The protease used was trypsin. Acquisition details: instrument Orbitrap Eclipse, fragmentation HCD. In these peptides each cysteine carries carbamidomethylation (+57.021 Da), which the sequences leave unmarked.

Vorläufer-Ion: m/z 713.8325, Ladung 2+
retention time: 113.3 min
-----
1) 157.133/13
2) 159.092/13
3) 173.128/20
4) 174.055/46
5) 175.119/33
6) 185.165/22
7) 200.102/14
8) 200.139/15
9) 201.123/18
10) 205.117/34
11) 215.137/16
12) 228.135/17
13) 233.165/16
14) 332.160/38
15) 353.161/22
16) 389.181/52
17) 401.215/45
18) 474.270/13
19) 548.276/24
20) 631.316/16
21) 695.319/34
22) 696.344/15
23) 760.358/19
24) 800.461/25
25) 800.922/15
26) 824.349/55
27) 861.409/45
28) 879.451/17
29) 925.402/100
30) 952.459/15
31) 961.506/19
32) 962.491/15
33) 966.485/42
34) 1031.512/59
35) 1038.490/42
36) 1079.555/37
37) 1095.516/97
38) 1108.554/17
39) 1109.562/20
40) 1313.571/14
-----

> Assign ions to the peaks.
ion	m/z
y1+ +R	175.119
y3+ +PE	401.215
y4+ +F	548.276
y5+ +M(ox)	695.319
y6+ +E	824.349
y7+ +T	925.402
y8+ +L	1038.490
y9+ +G	1095.516
y10+ +W(diox)	1313.571
b2+ +LW(diox)	332.160
b3+ +G	389.181
y5-CH4SO+	631.316
y6-CH4SO+	760.358
y7-CH4SO+	861.409
y9-CH4SO+	1031.512
int(LT)	215.137
imm(W)	159.092

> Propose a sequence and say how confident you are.
LW(diox)GLTEM(ox)FPER (90%)

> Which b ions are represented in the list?
b2 and b3.

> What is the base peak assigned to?
m/z 925.402 is identified as y7+, representing the last 7 residues (TEMFPER), charge 1+.

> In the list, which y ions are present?
y1, y3, y4, y5, y6, y7, y8, y9 and y10.

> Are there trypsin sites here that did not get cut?
None present.